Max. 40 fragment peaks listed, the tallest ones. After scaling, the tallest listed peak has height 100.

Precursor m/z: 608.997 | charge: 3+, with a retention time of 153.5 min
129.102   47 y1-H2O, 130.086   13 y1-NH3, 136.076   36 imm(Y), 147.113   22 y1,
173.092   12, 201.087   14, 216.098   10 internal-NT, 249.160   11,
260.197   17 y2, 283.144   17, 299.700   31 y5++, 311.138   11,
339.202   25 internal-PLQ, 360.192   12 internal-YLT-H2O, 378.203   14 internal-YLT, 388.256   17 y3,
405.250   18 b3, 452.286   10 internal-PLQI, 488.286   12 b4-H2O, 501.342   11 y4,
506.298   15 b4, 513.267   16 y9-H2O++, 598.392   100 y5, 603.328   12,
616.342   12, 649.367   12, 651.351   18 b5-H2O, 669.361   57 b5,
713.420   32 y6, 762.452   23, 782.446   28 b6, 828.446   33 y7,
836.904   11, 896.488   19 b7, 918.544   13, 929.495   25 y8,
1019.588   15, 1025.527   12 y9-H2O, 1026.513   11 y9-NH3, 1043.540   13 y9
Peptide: KYLTYLNTDDPLQIK (very strong)
PTMs: none
Elemental formula: C84H133N19O26
Matched intensity: 81%
Bond coverage: 12 of 14
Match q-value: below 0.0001
Source protein: Transcription elongation factor SPT5 (Spt5, Q9V460)
Location: 236-250
Species: Drosophila melanogaster
Observed mass: 1823.969 Da
Order not fixed by the main ion series: K1-L3

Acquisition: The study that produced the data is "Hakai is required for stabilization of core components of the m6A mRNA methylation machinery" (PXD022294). The material is from Drosophila melanogaster. Sample conditions: strain: S2R+; material: cells; genotype: control knockdown (lacZ dsRNA). The proteins had been digested by trypsin. Run on Q Exactive Plus, fragmented with HCD.